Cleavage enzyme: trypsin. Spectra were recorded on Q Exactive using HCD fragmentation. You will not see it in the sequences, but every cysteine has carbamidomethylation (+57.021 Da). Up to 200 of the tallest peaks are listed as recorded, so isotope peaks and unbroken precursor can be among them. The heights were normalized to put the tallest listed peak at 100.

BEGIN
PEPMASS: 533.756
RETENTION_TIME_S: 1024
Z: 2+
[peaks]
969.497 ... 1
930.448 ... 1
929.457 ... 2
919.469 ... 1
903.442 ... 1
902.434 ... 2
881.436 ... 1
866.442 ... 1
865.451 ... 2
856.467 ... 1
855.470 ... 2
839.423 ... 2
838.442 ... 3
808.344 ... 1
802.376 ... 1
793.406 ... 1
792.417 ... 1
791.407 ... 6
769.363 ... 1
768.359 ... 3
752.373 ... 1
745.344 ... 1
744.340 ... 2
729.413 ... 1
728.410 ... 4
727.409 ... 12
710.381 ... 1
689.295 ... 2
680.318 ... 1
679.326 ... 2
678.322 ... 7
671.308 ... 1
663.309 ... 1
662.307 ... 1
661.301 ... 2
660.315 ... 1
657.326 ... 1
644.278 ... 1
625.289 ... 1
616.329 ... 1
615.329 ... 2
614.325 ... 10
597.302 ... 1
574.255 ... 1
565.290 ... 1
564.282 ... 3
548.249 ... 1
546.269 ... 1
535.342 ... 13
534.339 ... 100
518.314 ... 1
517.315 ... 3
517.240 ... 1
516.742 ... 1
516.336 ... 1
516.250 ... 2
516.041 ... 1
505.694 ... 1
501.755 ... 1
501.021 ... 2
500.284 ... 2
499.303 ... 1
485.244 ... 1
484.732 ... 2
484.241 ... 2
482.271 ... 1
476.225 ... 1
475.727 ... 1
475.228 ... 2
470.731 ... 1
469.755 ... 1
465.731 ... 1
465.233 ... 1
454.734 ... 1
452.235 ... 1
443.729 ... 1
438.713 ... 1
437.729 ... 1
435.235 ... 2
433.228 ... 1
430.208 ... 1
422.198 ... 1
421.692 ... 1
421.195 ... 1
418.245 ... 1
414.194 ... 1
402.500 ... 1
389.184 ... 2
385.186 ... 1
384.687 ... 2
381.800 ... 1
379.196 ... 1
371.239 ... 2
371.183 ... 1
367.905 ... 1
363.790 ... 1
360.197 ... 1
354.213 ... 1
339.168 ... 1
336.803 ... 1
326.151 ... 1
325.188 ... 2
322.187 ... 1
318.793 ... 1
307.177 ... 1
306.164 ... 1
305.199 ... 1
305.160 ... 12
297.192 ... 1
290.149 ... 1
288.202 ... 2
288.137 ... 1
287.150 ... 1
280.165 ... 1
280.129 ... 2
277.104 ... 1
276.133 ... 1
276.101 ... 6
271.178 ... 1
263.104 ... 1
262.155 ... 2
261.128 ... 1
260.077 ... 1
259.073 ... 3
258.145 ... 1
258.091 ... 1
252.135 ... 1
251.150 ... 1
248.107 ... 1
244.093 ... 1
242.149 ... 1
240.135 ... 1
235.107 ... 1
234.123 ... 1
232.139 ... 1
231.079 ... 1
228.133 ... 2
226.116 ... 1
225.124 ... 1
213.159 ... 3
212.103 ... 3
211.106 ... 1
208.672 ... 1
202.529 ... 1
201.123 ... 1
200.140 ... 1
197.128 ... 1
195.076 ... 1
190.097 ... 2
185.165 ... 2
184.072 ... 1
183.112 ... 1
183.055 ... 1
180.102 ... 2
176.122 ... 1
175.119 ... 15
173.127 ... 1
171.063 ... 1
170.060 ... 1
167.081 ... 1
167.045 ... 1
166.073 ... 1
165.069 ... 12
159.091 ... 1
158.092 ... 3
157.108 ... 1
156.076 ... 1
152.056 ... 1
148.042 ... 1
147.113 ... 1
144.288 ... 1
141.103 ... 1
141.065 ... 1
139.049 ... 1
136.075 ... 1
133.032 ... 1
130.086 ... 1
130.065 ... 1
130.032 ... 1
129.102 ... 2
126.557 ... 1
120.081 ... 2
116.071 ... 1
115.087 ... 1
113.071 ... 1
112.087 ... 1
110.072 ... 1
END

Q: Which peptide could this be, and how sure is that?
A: M[Oxidation]QLNEM[Oxidation]LR
Confidence in the match: very high

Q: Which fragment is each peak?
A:
R-NH3 immonium: 112.087
y1-H2O: 157.108
y1-NH3: 158.092
y1: 175.119
y1 isotope: 176.122
b2-CH4SO: 212.103
a2: 248.107
b2-H2O: 258.091
b2-NH3: 259.073
b2-NH3 isotope: 260.077
y2-NH3: 271.178
b2: 276.101
b2 isotope: 277.104
y2: 288.202
b3-CH4SO: 325.188
y3-CH4SO: 371.239
b3: 389.184
y3: 435.235
y4-CH4SO: 500.284
precursor-CH4SO²⁺: 501.755
y4-H2O: 546.269
y4: 564.282
y4 isotope: 565.290
y5-CH4SO: 614.325
y5-CH4SO isotope: 615.329
y5-CH4SO 2nd isotope: 616.329
y5-H2O: 660.315
y5-NH3: 661.301
y5-NH3 isotope: 662.307
y5: 678.322
y5 isotope: 679.326
y6-CH4SO: 727.409
y6-CH4SO isotope: 728.410
y6-CH4SO 2nd isotope: 729.413
y6: 791.407
y6 isotope: 792.417
y7-CH4SO: 855.470
y7-CH4SO isotope: 856.467
y7-NH3: 902.434
y7-NH3 isotope: 903.442
y7: 919.469

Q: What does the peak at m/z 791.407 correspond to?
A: The identity of the m/z 791.407 peak is y6: the last 6 residues (LNEMLR), charge 1+.

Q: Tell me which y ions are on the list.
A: y1, y2, y3, y4, y5, y6 and y7.